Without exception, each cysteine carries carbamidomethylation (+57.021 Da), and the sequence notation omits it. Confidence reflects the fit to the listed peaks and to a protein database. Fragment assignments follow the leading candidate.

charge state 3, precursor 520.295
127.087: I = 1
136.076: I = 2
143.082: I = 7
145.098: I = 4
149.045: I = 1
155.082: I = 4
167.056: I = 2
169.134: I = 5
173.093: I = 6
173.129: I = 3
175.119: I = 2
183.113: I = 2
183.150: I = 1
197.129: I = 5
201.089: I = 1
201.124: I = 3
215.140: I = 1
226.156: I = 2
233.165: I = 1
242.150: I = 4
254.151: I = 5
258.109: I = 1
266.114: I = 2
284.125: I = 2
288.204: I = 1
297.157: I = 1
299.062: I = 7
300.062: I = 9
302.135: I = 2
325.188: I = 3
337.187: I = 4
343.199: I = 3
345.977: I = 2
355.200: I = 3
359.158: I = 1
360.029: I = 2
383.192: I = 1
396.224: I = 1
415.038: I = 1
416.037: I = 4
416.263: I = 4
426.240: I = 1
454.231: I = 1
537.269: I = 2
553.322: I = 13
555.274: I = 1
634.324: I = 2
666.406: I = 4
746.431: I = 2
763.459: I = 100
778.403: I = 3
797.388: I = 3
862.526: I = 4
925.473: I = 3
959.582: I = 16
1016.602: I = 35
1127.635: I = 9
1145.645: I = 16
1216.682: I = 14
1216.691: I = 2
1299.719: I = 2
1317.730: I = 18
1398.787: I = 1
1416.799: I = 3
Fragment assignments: 175.119 (y1 +R); 288.204 (y2 +L); 416.263 (y3 +Q); 553.322 (y4 +H); 666.406 (y5 +I); 763.459 (y6 +P); 862.526 (y7 +V); 959.582 (y8 +P); 1016.602 (y9 +G); 1145.645 (y10 +E); 1216.682 (y11 +A); 1317.730 (y12 +T); 1416.799 (y13 +V); 143.082 (b2 +AA); 242.150 (b3 +V); 343.199 (b4 +T); 746.431 (y6-NH3); 1127.635 (y10-H2O); 1299.719 (y12-H2O); 1398.787 (y13-H2O); 325.188 (b4-H2O); 396.224 (b5-H2O); 778.403 (b9-H2O); 127.087 (int(GP-CO)); 145.098 (int(TA-CO)); 155.082 (int(GP)); 169.134 (int(PV-CO)); 173.093 (int(TA)); 173.129 (int(VT-CO)); 183.113 (int(VT-H2O)); 197.129 (int(PV)); 201.089 (int(AE)); 201.124 (int(VT)); 254.151 (int(GPV)); 258.109 (int(AEG)); 266.114 (int(EGP-H2O)); 284.125 (int(EGP)); 302.135 (int(TAE)); 359.158 (int(TAEG)); 383.192 (int(EGPV))
Interpretation: AAVTAEGPVPIHQLR
Est. probability: 0.99
Modified residues: none
Chemical formula: C69H115N21O20
Calculated monoisotopic mass: 1557.8627 Da
Cleavages seen: 13 of 14
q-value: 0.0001
Measured neutral mass: 1557.863 Da
Order taken from the database: none

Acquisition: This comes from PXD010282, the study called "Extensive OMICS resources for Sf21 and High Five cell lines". The study covers Spodoptera frugiperda and Trichoplusia ni. Experimental condition: strain: High Five; material: cells; extract: tryptic peptides, high pH reversed-phase prefractionated; method: MaxQuant Andromeda peak list, HCD FTMS. Digestion was done with trypsin. The peak lists were processed by MaxQuant, which moves fragments of known charge to their 1+ m/z.